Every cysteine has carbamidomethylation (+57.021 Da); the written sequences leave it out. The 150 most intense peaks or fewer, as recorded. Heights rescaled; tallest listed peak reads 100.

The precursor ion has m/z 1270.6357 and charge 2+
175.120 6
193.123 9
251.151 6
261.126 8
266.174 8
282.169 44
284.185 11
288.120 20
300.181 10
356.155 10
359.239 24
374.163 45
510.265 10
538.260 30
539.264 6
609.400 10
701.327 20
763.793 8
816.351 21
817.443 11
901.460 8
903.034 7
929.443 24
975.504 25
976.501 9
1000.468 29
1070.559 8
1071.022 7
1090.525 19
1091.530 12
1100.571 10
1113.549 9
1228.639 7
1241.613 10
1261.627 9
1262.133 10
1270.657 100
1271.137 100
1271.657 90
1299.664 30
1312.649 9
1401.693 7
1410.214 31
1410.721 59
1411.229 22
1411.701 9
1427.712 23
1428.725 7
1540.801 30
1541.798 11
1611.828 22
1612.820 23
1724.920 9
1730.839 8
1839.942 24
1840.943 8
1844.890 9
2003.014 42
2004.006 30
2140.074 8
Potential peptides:
1) SAEIHYDLALQAQQAGELQDALR - 99%
Modifications: none
Mass error: -3.9 ppm
Matched intensity: 49%
Cleavages seen: 14 of 22
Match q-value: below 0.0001
Protein match: Social gliding motility protein Tgl (tgl, Q1D7T6)
Residues: 31-53
Taxon: Myxococcus xanthus
Precursor neutral mass: 2539.257 Da
Order not shown by the fragments: S1-E3, Q14-A15, G16-D20, A21-L22
Peak identities: 175.120: y1 | 359.239: y3 | 901.460: y8 | 1100.571: y10 | 1228.639: y11 | 1299.664: y12 | 1427.712: y13 | 1540.801: y14 | 1611.828: y15 | 1724.920: y16 | 1839.942: y17 | 2003.014: y18 | 2140.074: y19 | 1070.559: y19 2+ | 288.120: b3 | 538.260: b5 | 701.327: b6 | 816.351: b7 | 929.443: b8 | 1000.468: b9 | 1113.549: b10 | 1241.613: b11 | 1312.649: b12 | 1410.721: y13-NH3 | 510.265: a5 | 1261.627: prec-H2O 2+ | 251.151: internal-IH | 539.264: b5 isotope | 1262.133: prec-H2O 2+ isotope | 1428.725: y13 isotope | 1541.798: y14 isotope | 1612.820: y15 isotope | 1840.943: y17 isotope | 2004.006: y18 isotope

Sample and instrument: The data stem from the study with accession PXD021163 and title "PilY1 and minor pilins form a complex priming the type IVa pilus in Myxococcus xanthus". Sample organism: Myxococcus xanthus DK 1622. enzyme=trypsin. Recorded on Q Exactive.